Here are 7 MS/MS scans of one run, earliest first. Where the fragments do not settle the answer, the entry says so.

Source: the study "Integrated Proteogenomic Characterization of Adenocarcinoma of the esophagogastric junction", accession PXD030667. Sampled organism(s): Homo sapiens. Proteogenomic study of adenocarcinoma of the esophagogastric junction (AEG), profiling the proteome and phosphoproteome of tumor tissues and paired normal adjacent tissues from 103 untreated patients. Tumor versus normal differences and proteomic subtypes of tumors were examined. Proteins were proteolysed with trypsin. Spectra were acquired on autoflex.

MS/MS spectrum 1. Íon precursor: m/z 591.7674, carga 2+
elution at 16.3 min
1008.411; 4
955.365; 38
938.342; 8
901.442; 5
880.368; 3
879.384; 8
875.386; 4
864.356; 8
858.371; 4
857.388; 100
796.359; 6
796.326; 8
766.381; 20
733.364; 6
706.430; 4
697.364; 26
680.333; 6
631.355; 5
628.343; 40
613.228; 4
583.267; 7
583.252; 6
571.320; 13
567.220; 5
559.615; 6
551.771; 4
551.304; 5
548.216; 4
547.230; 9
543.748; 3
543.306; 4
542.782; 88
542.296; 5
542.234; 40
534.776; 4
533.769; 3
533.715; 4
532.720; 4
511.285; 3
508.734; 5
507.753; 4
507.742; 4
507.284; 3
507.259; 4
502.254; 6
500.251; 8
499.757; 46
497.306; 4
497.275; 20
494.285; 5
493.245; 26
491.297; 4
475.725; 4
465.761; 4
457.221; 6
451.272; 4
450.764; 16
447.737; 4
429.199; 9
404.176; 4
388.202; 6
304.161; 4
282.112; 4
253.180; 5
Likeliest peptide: VKC(+57.02)S(+79.97)GPGLER [99%]
Ion assignments:
1008.411; 4 b9
955.365; 38 y8
938.342; 8 y8-NH3
901.442; 5 none
880.368; 3 none
879.384; 8 b8
875.386; 4 none
864.356; 8 none
858.371; 4 none
857.388; 100 y8-H3PO4
796.359; 6 none
796.326; 8 none
766.381; 20 none
733.364; 6 none
706.430; 4 none
697.364; 26 y7-H3PO4
680.333; 6 none
631.355; 5 none
628.343; 40 y6
613.228; 4 none
583.267; 7 none
583.252; 6 prec-NH3++
571.320; 13 y5
567.220; 5 none
559.615; 6 none
551.771; 4 none
551.304; 5 none
548.216; 4 none
547.230; 9 none
543.748; 3 none
543.306; 4 none
542.782; 88 prec-H3PO4++
542.296; 5 none
542.234; 40 y9++
534.776; 4 none
533.769; 3 none
533.715; 4 y9-NH3++
532.720; 4 none
511.285; 3 none
508.734; 5 none
507.753; 4 none
507.742; 4 none
507.284; 3 none
507.259; 4 none
502.254; 6 none
500.251; 8 none
499.757; 46 none
497.306; 4 none
497.275; 20 none
494.285; 5 none
493.245; 26 y9-H3PO4++
491.297; 4 none
475.725; 4 none
465.761; 4 none
457.221; 6 b4-H3PO4
451.272; 4 none
450.764; 16 none
447.737; 4 none
429.199; 9 y8-H3PO4++
404.176; 4 none
388.202; 6 b3
304.161; 4 y2
282.112; 4 none
253.180; 5 none

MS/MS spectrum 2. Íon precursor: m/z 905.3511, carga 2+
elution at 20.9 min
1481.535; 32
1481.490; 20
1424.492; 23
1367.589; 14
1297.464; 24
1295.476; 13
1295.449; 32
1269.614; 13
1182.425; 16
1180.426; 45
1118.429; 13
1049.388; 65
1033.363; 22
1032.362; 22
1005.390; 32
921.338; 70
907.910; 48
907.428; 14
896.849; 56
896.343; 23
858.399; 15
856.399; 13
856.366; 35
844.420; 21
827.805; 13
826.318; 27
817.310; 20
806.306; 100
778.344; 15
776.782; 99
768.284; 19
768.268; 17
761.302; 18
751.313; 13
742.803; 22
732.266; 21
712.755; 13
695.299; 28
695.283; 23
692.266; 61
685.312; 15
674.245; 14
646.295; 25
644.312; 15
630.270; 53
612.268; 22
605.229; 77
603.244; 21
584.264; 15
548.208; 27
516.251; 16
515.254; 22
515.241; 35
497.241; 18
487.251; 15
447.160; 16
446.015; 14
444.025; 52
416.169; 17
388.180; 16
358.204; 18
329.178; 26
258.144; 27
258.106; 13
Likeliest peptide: TGVAGEDMQDNSGTY(+79.97)GK [99%]
Ion assignments:
1481.535; 32 y13
1481.490; 20 none
1424.492; 23 y12
1367.589; 14 none
1297.464; 24 none
1295.476; 13 none
1295.449; 32 y11
1269.614; 13 none
1182.425; 16 none
1180.426; 45 y10
1118.429; 13 b11
1049.388; 65 y9
1033.363; 22 y9-NH3 isotope
1032.362; 22 y9-NH3
1005.390; 32 none
921.338; 70 y8
907.910; 48 none
907.428; 14 none
896.849; 56 prec-NH3++
896.343; 23 prec-H2O++
858.399; 15 none
856.399; 13 none
856.366; 35 prec-H3PO4++
844.420; 21 none
827.805; 13 none
826.318; 27 y15++
817.310; 20 y15-H2O++
806.306; 100 y7
778.344; 15 none
776.782; 99 y14++
768.284; 19 none
768.268; 17 y14-NH3++
761.302; 18 b8
751.313; 13 none
742.803; 22 none
732.266; 21 y13-H2O++
712.755; 13 y12++
695.299; 28 none
695.283; 23 none
692.266; 61 y6
685.312; 15 none
674.245; 14 y6-H2O
646.295; 25 none
644.312; 15 none
630.270; 53 b7
612.268; 22 b7-H2O
605.229; 77 y5
603.244; 21 none
584.264; 15 none
548.208; 27 y4
516.251; 16 none
515.254; 22 none
515.241; 35 b6
497.241; 18 b6-H2O
487.251; 15 a6
447.160; 16 y3
446.015; 14 none
444.025; 52 none
416.169; 17 none
388.180; 16 none
358.204; 18 none
329.178; 26 b4
258.144; 27 b3
258.106; 13 int(AGE)

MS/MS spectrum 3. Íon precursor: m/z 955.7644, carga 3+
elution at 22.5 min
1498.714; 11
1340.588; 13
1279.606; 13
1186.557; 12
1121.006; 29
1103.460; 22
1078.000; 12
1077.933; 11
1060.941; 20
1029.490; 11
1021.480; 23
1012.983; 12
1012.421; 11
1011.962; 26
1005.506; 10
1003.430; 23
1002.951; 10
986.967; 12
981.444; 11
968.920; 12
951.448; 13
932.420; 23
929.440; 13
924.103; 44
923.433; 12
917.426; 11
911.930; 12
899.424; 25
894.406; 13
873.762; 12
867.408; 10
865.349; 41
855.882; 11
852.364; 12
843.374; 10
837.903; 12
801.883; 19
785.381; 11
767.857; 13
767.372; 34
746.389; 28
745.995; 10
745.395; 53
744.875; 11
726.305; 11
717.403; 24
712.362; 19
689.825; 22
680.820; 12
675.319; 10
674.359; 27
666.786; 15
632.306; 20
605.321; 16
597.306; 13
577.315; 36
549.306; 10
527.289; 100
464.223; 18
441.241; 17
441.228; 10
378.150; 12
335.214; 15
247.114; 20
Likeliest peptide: APPQTHLPSGASSGTGSASATHGGGS(+79.97)PPGTR [55%] / APPQTHLPSGASSGTGSASAT(+79.97)HGGGSPPGTR [30%]
Ion assignments for the leading candidate:
1498.714; 11 none
1340.588; 13 y29-NH3++
1279.606; 13 none
1186.557; 12 none
1121.006; 29 b26-H3PO4++
1103.460; 22 y11
1078.000; 12 b25-NH3++
1077.933; 11 none
1060.941; 20 y24++
1029.490; 11 b23++
1021.480; 23 none
1012.983; 12 none
1012.421; 11 y23++
1011.962; 26 y24-H3PO4++
1005.506; 10 y11-H3PO4
1003.430; 23 y23-H2O++
1002.951; 10 none
986.967; 12 none
981.444; 11 none
968.920; 12 y22++
951.448; 13 none
932.420; 23 none
929.440; 13 none
924.103; 44 none
923.433; 12 b21-H2O++
917.426; 11 none
911.930; 12 none
899.424; 25 none
894.406; 13 none
873.762; 12 none
867.408; 10 none
865.349; 41 y9
855.882; 11 y20-H3PO4++
852.364; 12 y19-H2O++
843.374; 10 none
837.903; 12 b19-NH3++
801.883; 19 none
785.381; 11 none
767.857; 13 none
767.372; 34 b17++
746.389; 28 none
745.995; 10 none
745.395; 53 b7
744.875; 11 none
726.305; 11 none
717.403; 24 a7
712.362; 19 none
689.825; 22 y16-H3PO4++
680.820; 12 none
675.319; 10 none
674.359; 27 int(PPQTHL)
666.786; 15 y14++
632.306; 20 b6
605.321; 16 none
597.306; 13 none
577.315; 36 none
549.306; 10 none
527.289; 100 y5
464.223; 18 int(PQTH)
441.241; 17 none
441.228; 10 none
378.150; 12 none
335.214; 15 none
247.114; 20 none

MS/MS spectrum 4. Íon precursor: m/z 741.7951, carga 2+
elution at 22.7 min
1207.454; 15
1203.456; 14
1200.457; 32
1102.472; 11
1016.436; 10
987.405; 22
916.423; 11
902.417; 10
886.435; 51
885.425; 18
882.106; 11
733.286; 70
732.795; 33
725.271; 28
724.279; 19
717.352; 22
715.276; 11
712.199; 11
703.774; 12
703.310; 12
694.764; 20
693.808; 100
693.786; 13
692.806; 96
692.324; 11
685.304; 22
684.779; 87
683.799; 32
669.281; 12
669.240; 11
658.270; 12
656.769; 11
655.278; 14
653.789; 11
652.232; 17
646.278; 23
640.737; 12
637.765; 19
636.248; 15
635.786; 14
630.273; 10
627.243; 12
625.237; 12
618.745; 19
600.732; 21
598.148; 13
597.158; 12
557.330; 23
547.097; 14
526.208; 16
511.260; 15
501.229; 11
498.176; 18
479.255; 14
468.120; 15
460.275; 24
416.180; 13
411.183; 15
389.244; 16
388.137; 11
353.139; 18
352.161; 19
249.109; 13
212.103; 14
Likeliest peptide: NPAS(+79.97)NDSC(+57.02)PALEK [85%] / NPASNDS(+79.97)C(+57.02)PALEK [15%]
Ion assignments for the leading candidate:
1207.454; 15 b11
1203.456; 14 none
1200.457; 32 y10
1102.472; 11 y10-H3PO4
1016.436; 10 y9-NH3
987.405; 22 none
916.423; 11 none
902.417; 10 none
886.435; 51 none
885.425; 18 none
882.106; 11 none
733.286; 70 prec-NH3++
732.795; 33 prec-H2O++
725.271; 28 none
724.279; 19 none
717.352; 22 y6
715.276; 11 none
712.199; 11 none
703.774; 12 none
703.310; 12 none
694.764; 20 none
693.808; 100 none
693.786; 13 none
692.806; 96 prec-H3PO4++
692.324; 11 none
685.304; 22 none
684.779; 87 y12++
683.799; 32 none
669.281; 12 none
669.240; 11 none
658.270; 12 none
656.769; 11 none
655.278; 14 none
653.789; 11 none
652.232; 17 none
646.278; 23 none
640.737; 12 none
637.765; 19 none
636.248; 15 y11++
635.786; 14 y12-H3PO4++
630.273; 10 none
627.243; 12 y11-H2O++
625.237; 12 none
618.745; 19 none
600.732; 21 y10++
598.148; 13 none
597.158; 12 none
557.330; 23 y5
547.097; 14 none
526.208; 16 none
511.260; 15 none
501.229; 11 none
498.176; 18 none
479.255; 14 none
468.120; 15 none
460.275; 24 y4
416.180; 13 none
411.183; 15 none
389.244; 16 y3
388.137; 11 none
353.139; 18 none
352.161; 19 b4-H3PO4
249.109; 13 none
212.103; 14 b2

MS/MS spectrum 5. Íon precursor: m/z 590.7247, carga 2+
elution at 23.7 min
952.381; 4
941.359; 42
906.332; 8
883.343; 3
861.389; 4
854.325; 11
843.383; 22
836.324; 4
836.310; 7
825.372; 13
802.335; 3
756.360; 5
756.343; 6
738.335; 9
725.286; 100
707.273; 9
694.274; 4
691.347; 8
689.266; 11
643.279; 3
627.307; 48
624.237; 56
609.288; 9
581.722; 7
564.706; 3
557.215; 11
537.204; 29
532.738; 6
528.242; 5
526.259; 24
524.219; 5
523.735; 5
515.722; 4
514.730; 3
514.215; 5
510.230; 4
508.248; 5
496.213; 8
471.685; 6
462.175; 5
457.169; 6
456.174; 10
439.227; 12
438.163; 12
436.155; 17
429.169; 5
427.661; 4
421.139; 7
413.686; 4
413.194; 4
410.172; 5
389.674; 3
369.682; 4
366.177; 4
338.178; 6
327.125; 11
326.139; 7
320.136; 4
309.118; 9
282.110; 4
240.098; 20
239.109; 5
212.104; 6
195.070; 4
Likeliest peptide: (-17.03)-QQSETSTHS(+79.97)I [95%]
Ion assignments:
952.381; 4 none
941.359; 42 y8
906.332; 8 none
883.343; 3 none
861.389; 4 none
854.325; 11 y7
843.383; 22 y8-H3PO4
836.324; 4 y7-H2O
836.310; 7 none
825.372; 13 none
802.335; 3 none
756.360; 5 y7-H3PO4
756.343; 6 none
738.335; 9 none
725.286; 100 y6
707.273; 9 y6-H2O
694.274; 4 none
691.347; 8 none
689.266; 11 none
643.279; 3 none
627.307; 48 y6-H3PO4
624.237; 56 y5
609.288; 9 none
581.722; 7 prec-H2O++
564.706; 3 none
557.215; 11 b5
537.204; 29 y4
532.738; 6 none
528.242; 5 none
526.259; 24 y5-H3PO4
524.219; 5 none
523.735; 5 none
515.722; 4 none
514.730; 3 none
514.215; 5 none
510.230; 4 none
508.248; 5 none
496.213; 8 none
471.685; 6 none
462.175; 5 y8-H2O++
457.169; 6 none
456.174; 10 b4
439.227; 12 y4-H3PO4
438.163; 12 b4-H2O
436.155; 17 y3
429.169; 5 none
427.661; 4 y7++
421.139; 7 none
413.686; 4 none
413.194; 4 none
410.172; 5 none
389.674; 3 none
369.682; 4 none
366.177; 4 none
338.178; 6 y3-H3PO4
327.125; 11 b3
326.139; 7 none
320.136; 4 none
309.118; 9 b3-H2O
282.110; 4 none
240.098; 20 b2
239.109; 5 none
212.104; 6 a2
195.070; 4 none

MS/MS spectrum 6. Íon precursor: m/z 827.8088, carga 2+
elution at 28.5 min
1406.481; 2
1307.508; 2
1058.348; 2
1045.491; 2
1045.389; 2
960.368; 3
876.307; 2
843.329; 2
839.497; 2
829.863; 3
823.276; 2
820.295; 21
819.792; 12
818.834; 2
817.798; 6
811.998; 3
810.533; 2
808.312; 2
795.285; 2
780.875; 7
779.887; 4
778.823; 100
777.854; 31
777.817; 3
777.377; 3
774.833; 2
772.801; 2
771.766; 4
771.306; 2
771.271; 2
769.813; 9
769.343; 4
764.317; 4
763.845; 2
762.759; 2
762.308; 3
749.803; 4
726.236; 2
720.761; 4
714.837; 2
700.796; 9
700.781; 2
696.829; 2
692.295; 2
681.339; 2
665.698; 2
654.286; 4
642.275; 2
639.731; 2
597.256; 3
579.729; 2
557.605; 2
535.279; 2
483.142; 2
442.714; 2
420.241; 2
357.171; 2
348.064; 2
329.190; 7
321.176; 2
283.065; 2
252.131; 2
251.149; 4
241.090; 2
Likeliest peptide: IHC(+57.02)WGGMSDDS(+79.97)PGR [80%] / IHC(+57.02)WGGMS(+79.97)DDSPGR [5%]
Ion assignments for the leading candidate:
1406.481; 2 none
1307.508; 2 none
1058.348; 2 y10
1045.491; 2 none
1045.389; 2 none
960.368; 3 y10-H3PO4
876.307; 2 none
843.329; 2 none
839.497; 2 none
829.863; 3 none
823.276; 2 none
820.295; 21 none
819.792; 12 none
818.834; 2 none
817.798; 6 none
811.998; 3 none
810.533; 2 none
808.312; 2 none
795.285; 2 none
780.875; 7 none
779.887; 4 none
778.823; 100 prec-H3PO4++
777.854; 31 none
777.817; 3 none
777.377; 3 none
774.833; 2 none
772.801; 2 none
771.766; 4 none
771.306; 2 none
771.271; 2 y13++
769.813; 9 none
769.343; 4 none
764.317; 4 none
763.845; 2 none
762.759; 2 y13-NH3++
762.308; 3 none
749.803; 4 none
726.236; 2 y6
720.761; 4 none
714.837; 2 none
700.796; 9 none
700.781; 2 none
696.829; 2 none
692.295; 2 none
681.339; 2 none
665.698; 2 none
654.286; 4 b5
642.275; 2 none
639.731; 2 none
597.256; 3 b4
579.729; 2 none
557.605; 2 none
535.279; 2 none
483.142; 2 none
442.714; 2 none
420.241; 2 none
357.171; 2 none
348.064; 2 none
329.190; 7 y3
321.176; 2 none
283.065; 2 none
252.131; 2 none
251.149; 4 b2
241.090; 2 none

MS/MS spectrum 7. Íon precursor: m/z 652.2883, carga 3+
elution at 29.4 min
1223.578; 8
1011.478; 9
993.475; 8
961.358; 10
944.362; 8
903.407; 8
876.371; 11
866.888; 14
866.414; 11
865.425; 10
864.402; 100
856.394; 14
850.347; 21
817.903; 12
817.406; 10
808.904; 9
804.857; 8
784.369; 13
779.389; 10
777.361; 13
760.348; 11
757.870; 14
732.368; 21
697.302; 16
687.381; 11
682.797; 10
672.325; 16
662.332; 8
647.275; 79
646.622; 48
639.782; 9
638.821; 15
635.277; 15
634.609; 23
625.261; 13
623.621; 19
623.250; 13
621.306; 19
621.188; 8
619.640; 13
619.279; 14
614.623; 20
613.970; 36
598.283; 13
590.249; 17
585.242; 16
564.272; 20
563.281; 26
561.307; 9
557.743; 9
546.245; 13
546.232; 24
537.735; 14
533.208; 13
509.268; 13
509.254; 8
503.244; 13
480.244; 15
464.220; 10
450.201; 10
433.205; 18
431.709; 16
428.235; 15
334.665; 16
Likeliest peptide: S(+79.97)HTSLKDELSDVSQGGSK [55%]
Ion assignments:
1223.578; 8 none
1011.478; 9 none
993.475; 8 none
961.358; 10 none
944.362; 8 none
903.407; 8 none
876.371; 11 none
866.888; 14 none
866.414; 11 none
865.425; 10 none
864.402; 100 y9
856.394; 14 none
850.347; 21 none
817.903; 12 y16-NH3++ isotope
817.406; 10 y16-NH3++
808.904; 9 none
804.857; 8 none
784.369; 13 none
779.389; 10 none
777.361; 13 none
760.348; 11 y8-NH3
757.870; 14 none
732.368; 21 none
697.302; 16 none
687.381; 11 none
682.797; 10 none
672.325; 16 none
662.332; 8 none
647.275; 79 b11++
646.622; 48 prec-NH3+++
639.782; 9 none
638.821; 15 none
635.277; 15 none
634.609; 23 none
625.261; 13 none
623.621; 19 none
623.250; 13 none
621.306; 19 none
621.188; 8 none
619.640; 13 prec-H3PO4+++
619.279; 14 none
614.623; 20 none
613.970; 36 none
598.283; 13 b11-H3PO4++
590.249; 17 none
585.242; 16 none
564.272; 20 none
563.281; 26 y6
561.307; 9 none
557.743; 9 none
546.245; 13 b9++
546.232; 24 none
537.735; 14 b9-NH3++
533.208; 13 none
509.268; 13 none
509.254; 8 none
503.244; 13 none
480.244; 15 y10-H2O++
464.220; 10 none
450.201; 10 none
433.205; 18 none
431.709; 16 none
428.235; 15 none
334.665; 16 none